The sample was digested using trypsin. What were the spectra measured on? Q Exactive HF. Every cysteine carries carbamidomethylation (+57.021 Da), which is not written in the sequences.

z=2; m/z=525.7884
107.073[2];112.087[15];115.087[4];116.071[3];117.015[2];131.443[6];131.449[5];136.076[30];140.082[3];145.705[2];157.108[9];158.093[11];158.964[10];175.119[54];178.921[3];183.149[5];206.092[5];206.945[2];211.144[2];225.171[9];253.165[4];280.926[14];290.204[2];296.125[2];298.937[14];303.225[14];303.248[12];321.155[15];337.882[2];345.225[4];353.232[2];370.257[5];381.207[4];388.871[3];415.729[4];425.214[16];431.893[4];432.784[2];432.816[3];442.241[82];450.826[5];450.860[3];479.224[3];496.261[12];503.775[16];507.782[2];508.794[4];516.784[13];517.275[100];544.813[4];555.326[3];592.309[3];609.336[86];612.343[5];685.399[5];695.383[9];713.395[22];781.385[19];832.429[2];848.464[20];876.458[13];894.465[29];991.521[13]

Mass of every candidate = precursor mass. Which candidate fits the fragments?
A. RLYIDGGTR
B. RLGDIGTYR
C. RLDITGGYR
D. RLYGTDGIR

Answer: B

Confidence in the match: 99%
Annotated peaks: y1 = 175.119, y5 = 609.336, y7 = 781.385, y8 = 894.465, b4 = 442.241, b5 = 555.326, b6 = 612.343, b7 = 713.395, b8 = 876.458, y1-H2O = 157.108, y1-NH3 = 158.093, y2-NH3 = 321.155, y4-NH3 = 479.224, y5-NH3 = 592.309, b2-NH3 = 253.165, b4-NH3 = 425.214, b7-H2O = 695.383, a7 = 685.399, a8 = 848.464, prec-H2O²⁺ = 516.784, prec-NH3²⁺ = 517.275, immonium R-NH3 = 112.087, immonium Y = 136.076